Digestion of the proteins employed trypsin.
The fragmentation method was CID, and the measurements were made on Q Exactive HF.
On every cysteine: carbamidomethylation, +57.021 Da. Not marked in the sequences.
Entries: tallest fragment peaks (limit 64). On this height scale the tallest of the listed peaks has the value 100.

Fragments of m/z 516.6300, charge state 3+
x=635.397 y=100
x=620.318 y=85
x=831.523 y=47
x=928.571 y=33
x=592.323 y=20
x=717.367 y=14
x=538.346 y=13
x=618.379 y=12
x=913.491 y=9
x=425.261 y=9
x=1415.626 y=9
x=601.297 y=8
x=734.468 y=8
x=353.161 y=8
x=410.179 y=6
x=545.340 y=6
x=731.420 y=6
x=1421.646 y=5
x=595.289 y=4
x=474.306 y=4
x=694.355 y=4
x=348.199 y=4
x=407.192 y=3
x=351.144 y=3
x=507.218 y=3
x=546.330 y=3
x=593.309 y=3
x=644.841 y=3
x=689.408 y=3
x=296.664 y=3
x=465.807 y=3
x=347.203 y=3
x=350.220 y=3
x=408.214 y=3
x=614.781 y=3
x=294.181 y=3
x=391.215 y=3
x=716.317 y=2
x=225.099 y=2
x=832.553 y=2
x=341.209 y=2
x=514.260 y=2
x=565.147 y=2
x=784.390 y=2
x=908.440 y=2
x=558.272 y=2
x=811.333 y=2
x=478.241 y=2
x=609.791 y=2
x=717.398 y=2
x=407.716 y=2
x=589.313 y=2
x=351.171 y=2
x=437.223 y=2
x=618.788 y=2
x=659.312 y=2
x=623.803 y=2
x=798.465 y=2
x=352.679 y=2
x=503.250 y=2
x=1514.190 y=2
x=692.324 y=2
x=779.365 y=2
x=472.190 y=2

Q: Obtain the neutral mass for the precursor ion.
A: Mass (neutral) 1546.868 Da, computed as (m/z − 1.00728) × 3.

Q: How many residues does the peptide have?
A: 14 residues.

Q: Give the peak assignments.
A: b2 = 225.099, int PPV = 294.181, b3 = 353.161, b8++ = 407.716, b4 = 410.179, y3 = 425.261, y4 = 538.346, a6 = 592.323, y5-NH3 = 618.379, b6 = 620.318, y5 = 635.397, b7 = 717.367, y6 = 734.468, y7 = 831.523, b9 = 913.491, y8 = 928.571

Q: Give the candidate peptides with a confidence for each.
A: SHQGPLPPVPLHLR - 0.99

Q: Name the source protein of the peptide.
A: ATPase WRNIP1 (Wrnip1, Q91XU0), residues 601 to 614.

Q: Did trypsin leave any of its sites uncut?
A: Zero missed sites.

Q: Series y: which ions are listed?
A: y3, y4, y5, y6, y7 and y8.